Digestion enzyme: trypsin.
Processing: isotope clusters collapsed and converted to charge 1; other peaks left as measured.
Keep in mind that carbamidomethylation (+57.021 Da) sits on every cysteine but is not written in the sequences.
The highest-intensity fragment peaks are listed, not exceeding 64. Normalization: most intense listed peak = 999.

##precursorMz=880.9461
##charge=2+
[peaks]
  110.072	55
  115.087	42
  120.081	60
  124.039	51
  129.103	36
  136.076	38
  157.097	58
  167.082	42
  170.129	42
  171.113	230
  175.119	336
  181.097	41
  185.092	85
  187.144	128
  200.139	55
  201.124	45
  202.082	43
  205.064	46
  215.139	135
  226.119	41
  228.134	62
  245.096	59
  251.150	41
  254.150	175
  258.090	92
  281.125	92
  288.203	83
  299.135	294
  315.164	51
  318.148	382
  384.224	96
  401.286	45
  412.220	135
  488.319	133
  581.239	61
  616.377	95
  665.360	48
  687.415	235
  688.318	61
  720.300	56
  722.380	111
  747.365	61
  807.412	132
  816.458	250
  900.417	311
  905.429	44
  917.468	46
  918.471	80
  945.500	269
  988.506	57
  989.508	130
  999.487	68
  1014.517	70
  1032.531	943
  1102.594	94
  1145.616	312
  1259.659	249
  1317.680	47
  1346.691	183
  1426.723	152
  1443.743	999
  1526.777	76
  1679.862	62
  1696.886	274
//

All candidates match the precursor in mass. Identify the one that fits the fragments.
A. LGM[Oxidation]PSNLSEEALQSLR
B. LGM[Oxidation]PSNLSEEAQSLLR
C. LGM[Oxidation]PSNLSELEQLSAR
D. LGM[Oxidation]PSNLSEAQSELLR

The peptide is LGM[Oxidation]PSNLSEEAQSLLR (B). Matched fragment ions of the b and y series: 14 for A, 16 for B, 11 for C and 13 for D.

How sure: confident, 99%
Fragment ions: y13 at 1443.743, y9 at 1032.531, b3 at 318.148, y1 at 175.119, y10 at 1145.616, int(PSN) at 299.135, y8 at 945.500, y7 at 816.458, y11 at 1259.659, y6 at 687.415, b2 at 171.113, y12 at 1346.691, b3-64 at 254.150, y13-17 at 1426.723, int(PSNL) at 412.220, y4 at 488.319, y13^2+ at 722.380, y5 at 616.377, int(PSN-18) at 281.125, int(PS) at 185.092, y2 at 288.203, y14-64 at 1526.777, y9-18 at 1014.517, int(NL) at 228.134, int(M[Oxidation]P) at 245.096, int(PS-28) at 157.097, int(NL-28) at 200.139, int(SNL) at 315.164, b7-64 at 665.360, int(GM[Oxidation]) at 205.064, y3 at 401.286, int(LS) at 201.124, int(SN) at 202.082, int(PS-18) at 167.082